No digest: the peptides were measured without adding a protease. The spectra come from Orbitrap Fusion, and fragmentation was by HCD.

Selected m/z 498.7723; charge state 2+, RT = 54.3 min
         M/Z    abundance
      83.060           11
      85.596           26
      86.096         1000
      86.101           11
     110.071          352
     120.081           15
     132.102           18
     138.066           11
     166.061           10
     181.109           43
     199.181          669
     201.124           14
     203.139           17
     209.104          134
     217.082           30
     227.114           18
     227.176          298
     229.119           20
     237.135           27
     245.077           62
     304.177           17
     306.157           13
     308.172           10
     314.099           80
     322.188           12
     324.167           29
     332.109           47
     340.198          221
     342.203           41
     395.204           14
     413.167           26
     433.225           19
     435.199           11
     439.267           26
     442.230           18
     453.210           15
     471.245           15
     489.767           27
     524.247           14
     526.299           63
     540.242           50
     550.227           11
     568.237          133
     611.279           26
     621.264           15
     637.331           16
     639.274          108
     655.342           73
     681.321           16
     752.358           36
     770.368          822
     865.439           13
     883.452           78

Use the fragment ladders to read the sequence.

Precursor at m/z 498.7723 and 2+, hence neutral mass 995.530 Da.

Here is the y series, read from the C-terminus and starting from water plus a proton (19.018):
y1 132.102: +113.084 = L/I
y2 203.139: +71.037 = A
y3 340.198: +137.059 = H
y4 439.267: +99.069 = V
y5 526.299: +87.032 = S
y6 655.342: +129.043 = E
y7 770.368: +115.026 = D
y8 883.452: +113.084 = L/I
Remaining mass between the last y ion and MH+: 113.09 = L/I

The b series is read from the N-terminus and starts from a proton (1.007):
b2 227.176: +226.169 = maybe L/I + L/I
b3 342.203: +115.027 = D
b4 471.245: +129.042 = E
b? 865.439: +394.194 = a gap that this step does not resolve
The gap from the last b ion to the whole peptide (MH+, less water) is 113.09, which corresponds to L/I

Matched to LIDESVHAL, 995.529 Da calc. Caveat: nothing in these steps tells L from I.

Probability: 0.99
Identified fragments: 86.096 -> imm. L/I, 770.368 -> y7, 199.181 -> a2, 110.071 -> imm. H, 227.176 -> b2, 340.198 -> y3, 209.104 -> HA internal, 314.099 -> DES-H2O internal, 883.452 -> y8, 655.342 -> y6, 526.299 -> y5, 245.077 -> DE internal, 332.109 -> DES internal, 181.109 -> HA-CO internal, 342.203 -> b3, 752.358 -> y7-H2O, 217.082 -> ES internal, 324.167 -> SVH internal, 237.135 -> VH internal, 489.767 -> precursor-H2O^2, 439.267 -> y4, 229.119 -> ID internal, 433.225 -> b8^2, 442.230 -> y8^2, 132.102 -> y1, 203.139 -> y2, 637.331 -> y6-H2O, 453.210 -> ESVH internal, 471.245 -> b4, 395.204 -> SVHA internal, 201.124 -> ID-CO internal, 865.439 -> b8, 306.157 -> SVH-H2O internal, 322.188 -> y3-H2O, 308.172 -> VHA internal